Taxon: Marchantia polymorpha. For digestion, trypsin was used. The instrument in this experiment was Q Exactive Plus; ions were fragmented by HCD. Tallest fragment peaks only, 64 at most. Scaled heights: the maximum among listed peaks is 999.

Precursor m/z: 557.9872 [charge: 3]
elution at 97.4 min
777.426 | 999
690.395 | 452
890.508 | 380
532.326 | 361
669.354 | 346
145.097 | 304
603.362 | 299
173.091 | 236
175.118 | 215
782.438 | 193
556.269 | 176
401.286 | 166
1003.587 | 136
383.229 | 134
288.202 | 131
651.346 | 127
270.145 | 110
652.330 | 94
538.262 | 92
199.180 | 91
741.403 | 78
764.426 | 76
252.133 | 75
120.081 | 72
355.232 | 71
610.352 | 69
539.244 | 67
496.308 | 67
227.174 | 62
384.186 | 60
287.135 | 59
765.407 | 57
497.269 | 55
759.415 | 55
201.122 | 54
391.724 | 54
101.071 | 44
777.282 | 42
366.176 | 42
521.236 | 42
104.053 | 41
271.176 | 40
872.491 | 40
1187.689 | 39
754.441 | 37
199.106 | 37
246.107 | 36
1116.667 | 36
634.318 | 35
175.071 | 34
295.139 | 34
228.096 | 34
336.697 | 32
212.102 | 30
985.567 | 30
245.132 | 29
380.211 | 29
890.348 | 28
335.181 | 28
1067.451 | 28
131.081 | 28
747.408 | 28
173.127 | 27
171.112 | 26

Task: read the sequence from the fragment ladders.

The precursor sits at m/z 557.9872 with charge 3+, so the neutral mass is 1670.940 Da.

y ladder, read from the C-terminal end, beginning with water plus a proton (19.018):
y1 175.118: +156.100 = R
y2 288.202: +113.084 = L/I
y3 401.286: +113.084 = L/I
y4 532.326: +131.040 = M
y5 603.362: +71.036 = A
y6 690.395: +87.033 = S
y7 777.426: +87.031 = S
y8 890.508: +113.082 = L/I
y9 1003.587: +113.079 = L/I
y10 1116.667: +113.080 = L/I
From the end of the y ladder to the whole peptide (MH+): 555.28 = a gap, not read here

The b ions, taken from the N-terminus, build up from a proton (1.007):
b2 173.091: +172.084 = possibly A + T
b3 287.135: +114.044 = N
b4 384.186: +97.051 = P
b6 556.269: +172.083 = possibly A + T
b7 669.354: +113.085 = L/I
b8 782.438: +113.084 = L/I

Combined: {172.084}NP{172.083}LLLSSAMLLR. These steps give only the mass of each gap. Mass does not tell L from I, so L stands for either.

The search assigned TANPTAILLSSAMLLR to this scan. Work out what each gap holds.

- TA: calculated 172.085, observed 172.084
- TA: calculated 172.085, observed 172.083
Calculated mass 1670.939 Da; observed 1670.940 Da.

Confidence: firm
Fragment assignments: 175.118 (y1), 288.202 (y2), 401.286 (y3), 532.326 (y4), 603.362 (y5), 690.395 (y6), 777.426 (y7), 890.508 (y8), 1003.587 (y9), 1116.667 (y10), 173.091 (b2), 287.135 (b3), 384.186 (b4), 556.269 (b6), 669.354 (b7), 782.438 (b8), 271.176 (y2-NH3), 336.697 (y6-H2O²⁺), 759.415 (y7-H2O), 380.211 (y7-H2O²⁺), 872.491 (y8-H2O), 366.176 (b4-H2O), 538.262 (b6-H2O), 539.244 (b6-NH3), 651.346 (b7-H2O), 652.330 (b7-NH3), 764.426 (b8-H2O), 765.407 (b8-NH3), 145.097 (a2), 754.441 (a8), 171.112 (int. PT-CO), 173.127 (int. LS-CO), 175.071 (int. SS), 199.106 (int. PT), 199.180 (int. IL-CO), 201.122 (int. LS), 212.102 (int. NP), 227.174 (int. IL), 228.096 (int. SSA-H2O), 245.132 (int. ML), 246.107 (int. SSA), 252.133 (int. PTA-H2O), 270.145 (int. PTA), 383.229 (int. PTAI), 496.308 (int. PTAIL), 104.053 (imm M)